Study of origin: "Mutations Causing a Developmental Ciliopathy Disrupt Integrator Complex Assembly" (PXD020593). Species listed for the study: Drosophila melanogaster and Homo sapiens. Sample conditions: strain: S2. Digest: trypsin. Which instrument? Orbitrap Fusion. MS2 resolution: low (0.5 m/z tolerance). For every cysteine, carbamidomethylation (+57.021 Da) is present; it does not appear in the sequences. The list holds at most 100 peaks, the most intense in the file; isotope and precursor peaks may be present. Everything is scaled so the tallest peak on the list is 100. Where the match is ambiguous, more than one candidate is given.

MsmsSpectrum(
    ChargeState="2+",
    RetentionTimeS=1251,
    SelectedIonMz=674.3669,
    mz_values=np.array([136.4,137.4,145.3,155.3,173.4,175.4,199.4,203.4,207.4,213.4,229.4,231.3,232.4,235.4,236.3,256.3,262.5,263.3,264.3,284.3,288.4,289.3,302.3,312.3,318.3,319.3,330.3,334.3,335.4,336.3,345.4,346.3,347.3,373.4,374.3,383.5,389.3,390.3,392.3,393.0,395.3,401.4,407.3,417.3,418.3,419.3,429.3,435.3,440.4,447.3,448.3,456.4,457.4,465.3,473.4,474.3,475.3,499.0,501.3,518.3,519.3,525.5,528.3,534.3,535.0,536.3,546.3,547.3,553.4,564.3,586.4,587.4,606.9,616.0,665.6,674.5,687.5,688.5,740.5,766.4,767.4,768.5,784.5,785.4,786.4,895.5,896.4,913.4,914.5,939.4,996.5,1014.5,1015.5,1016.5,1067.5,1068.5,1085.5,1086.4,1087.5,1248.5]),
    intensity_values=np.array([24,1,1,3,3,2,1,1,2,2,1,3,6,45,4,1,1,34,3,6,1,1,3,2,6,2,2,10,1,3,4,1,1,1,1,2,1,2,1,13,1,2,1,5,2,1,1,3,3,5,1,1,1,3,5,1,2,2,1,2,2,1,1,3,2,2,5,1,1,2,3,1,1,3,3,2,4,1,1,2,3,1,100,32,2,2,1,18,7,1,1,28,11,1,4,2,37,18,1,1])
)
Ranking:
1. VYATEPTLQIGR - 0.99
Elemental formula: C60H98N16O19; Mass error: -0.1 ppm; Matched intensity: 78%; Bonds covered: 10 of 11; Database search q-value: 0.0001; Protein's organism: Drosophila melanogaster; Measured neutral mass: 1346.719 Da
Fragment annotation:
mz,ion
136.4,Imm-Y
175.4,y1
232.4,y2
235.4,a2
263.3,b2
334.3,b3
345.4,y3
393.0,y7^2+
417.3,b4-H2O
418.3,b4-H2O iso1
435.3,b4
473.4,y4
474.3,y4 iso1
536.3,a5
546.3,b5-H2O
547.3,b5-H2O iso1
564.3,b5
586.4,y5
587.4,y5 iso1
665.6,precursor-H2O^2+
687.5,y6
688.5,y6 iso1
767.4,y7-NH3
768.5,y7-NH3 iso1
784.5,y7
785.4,y7 iso1
895.5,y8-H2O
896.4,y8-H2O iso1
913.4,y8
914.5,y8 iso1
1014.5,y9
1015.5,y9 iso1
1085.5,y10
1086.4,y10 iso1